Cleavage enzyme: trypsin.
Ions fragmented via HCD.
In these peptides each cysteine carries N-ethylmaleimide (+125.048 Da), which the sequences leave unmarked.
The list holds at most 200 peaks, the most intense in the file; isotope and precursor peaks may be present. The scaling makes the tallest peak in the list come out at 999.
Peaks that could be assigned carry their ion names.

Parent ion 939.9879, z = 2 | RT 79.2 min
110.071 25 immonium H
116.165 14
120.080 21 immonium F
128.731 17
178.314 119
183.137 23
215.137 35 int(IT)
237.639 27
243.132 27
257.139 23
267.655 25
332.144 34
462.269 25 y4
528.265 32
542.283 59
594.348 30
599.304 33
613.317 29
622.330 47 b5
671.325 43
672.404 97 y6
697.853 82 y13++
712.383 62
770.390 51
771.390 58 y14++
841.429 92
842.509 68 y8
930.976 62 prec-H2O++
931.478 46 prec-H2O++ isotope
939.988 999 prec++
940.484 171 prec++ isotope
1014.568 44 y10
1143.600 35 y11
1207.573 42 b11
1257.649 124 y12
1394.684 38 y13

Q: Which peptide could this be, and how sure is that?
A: [-17.0265]-QIIFHNEGDGLPITSVR
Conf.: 99%

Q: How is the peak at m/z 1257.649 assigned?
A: At m/z 1257.649 the ion is y12, which denotes the last 12 residues (NEGDGLPITSVR), charge 1+.

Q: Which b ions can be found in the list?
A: b5 and b11.